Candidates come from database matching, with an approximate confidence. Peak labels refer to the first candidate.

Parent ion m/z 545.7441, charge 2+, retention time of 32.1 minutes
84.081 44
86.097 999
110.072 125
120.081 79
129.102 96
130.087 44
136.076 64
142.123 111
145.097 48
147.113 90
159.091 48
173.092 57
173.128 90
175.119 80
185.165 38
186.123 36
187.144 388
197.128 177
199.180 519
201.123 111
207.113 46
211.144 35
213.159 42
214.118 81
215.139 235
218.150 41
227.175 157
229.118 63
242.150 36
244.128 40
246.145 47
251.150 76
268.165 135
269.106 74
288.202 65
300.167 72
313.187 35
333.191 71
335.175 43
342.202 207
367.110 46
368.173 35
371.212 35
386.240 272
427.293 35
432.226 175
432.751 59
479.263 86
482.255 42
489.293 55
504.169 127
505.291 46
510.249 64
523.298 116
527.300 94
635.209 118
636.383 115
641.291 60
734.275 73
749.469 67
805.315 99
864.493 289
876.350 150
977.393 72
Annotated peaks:
- y3 +MGC[+57.0215], 367.110
- y4 +H, 504.169
- y5 +M, 635.209
- y6 +V, 734.275
- y7 +A, 805.315
- y8 +A, 876.350
- y9 +T, 977.393
- b2 +IT, 215.139
- b2-H2O, 197.128
- b3-H2O, 268.165
- a2, 187.144
- int(AAV), 242.150
- int(TAA), 244.128
- int(VMH), 368.173
- Imm-L/I, 86.097
- Imm-H, 110.072
Ranked matches:
- ITAAVMHMGC[+57.0215] (confidence 0.99)
Mods: carbamidomethylation on C10
Calculated mass: 1089.4769 Da
Matched intensity: 40%
Neutral mass: 1089.474 Da
Cleavage: one end was not made by the enzyme

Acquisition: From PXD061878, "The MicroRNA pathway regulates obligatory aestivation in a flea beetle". The sample material stems from Psylliodes chrysocephalus. Sample details: material: whole body, adult females (pool of 4). Proteolysis was carried out with trypsin. The peptide ions were fragmented by HCD; the mass spectrometer was Q Exactive.